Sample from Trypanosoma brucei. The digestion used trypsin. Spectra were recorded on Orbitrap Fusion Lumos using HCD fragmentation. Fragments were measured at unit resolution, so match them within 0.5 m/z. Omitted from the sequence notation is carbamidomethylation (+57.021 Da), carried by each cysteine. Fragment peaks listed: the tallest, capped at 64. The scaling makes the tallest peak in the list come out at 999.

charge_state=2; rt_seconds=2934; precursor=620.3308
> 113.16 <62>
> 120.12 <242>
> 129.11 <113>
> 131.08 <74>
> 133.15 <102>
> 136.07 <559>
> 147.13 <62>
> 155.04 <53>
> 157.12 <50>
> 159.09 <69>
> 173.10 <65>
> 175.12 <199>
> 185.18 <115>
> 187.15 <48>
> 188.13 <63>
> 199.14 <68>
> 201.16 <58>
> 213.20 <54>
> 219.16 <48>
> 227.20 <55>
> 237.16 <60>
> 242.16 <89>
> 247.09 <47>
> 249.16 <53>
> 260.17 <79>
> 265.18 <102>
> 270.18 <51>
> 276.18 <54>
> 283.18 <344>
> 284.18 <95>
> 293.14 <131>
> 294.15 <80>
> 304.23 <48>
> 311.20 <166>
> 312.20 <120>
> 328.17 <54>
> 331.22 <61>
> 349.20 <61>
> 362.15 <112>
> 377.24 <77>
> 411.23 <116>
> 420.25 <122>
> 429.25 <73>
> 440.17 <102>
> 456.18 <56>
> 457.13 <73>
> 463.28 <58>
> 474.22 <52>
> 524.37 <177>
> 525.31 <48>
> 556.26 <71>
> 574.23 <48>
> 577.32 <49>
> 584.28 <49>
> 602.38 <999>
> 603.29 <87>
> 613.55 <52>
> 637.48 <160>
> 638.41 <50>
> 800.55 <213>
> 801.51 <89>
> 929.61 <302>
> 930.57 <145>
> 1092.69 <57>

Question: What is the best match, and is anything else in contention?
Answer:
1. FYEYLLVHR, probability 99%

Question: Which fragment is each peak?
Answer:
136.07  imm. Y
157.12  y1-H2O
175.12  y1
283.18  a2
293.14  b2-H2O
311.20  b2
312.20  y2
411.23  y3
440.17  b3
524.37  y4
525.31  y4 isotope
603.29  b4
637.48  y5
638.41  y5 isotope
800.55  y6
801.51  y6 isotope
929.61  y7
930.57  y7 isotope
1092.69  y8

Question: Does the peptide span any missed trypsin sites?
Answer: It has none.

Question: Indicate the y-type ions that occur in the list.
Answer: y1, y2, y3, y4, y5, y6, y7 and y8.

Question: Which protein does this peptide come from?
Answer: ATP synthase subunit alpha, mitochondrial (Tb427.07.7420, Q9GS23), residues 495 to 503.

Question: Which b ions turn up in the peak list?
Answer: b2, b3 and b4.